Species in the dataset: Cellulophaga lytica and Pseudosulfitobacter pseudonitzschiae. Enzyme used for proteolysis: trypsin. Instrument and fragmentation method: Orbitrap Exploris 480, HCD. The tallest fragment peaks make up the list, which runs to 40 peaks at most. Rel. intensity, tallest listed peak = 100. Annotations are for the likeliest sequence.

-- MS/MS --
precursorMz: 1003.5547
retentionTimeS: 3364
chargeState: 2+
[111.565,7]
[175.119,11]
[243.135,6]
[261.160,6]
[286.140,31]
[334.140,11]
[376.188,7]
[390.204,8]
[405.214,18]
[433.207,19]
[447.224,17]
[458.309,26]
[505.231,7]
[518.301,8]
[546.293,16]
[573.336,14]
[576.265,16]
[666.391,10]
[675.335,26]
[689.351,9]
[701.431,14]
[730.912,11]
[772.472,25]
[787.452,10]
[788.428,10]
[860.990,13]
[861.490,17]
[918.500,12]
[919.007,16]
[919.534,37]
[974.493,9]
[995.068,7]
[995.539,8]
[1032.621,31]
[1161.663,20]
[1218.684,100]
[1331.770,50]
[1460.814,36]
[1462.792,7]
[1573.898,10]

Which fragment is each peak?
y1: 175.119
y4: 458.309
y5: 573.336
y6: 701.431
y7: 772.472
y8: 919.534
y9: 1032.621
y10: 1161.663
y11: 1218.684
y12: 1331.770
y12²⁺: 666.391
y13: 1460.814
y13²⁺: 730.912
y14: 1573.898
y14²⁺: 787.452
y15²⁺: 860.990
y16²⁺: 918.500
b3: 286.140
b4: 433.207
b5: 546.293
b6: 675.335
b9: 974.493
a4: 405.214
a5: 518.301
internal-LE: 243.135
internal-FL: 261.160
internal-ADF: 334.140
internal-DFL: 376.188
internal-FLE: 390.204
internal-ADFL: 447.224
internal-DFLE: 505.231
y15²⁺ iso1: 861.490
y16²⁺ iso1: 919.007

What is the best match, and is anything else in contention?
VADFLELGELFAKDALVR
Conf.: 99%

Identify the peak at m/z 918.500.
It is y16²⁺ at m/z 918.500: the last 16 residues (DFLELGELFAKDALVR), charge 2+.

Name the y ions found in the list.
y1, y4, y5, y6, y7, y8, y9, y10, y11, y12, y13, y14, y15 and y16.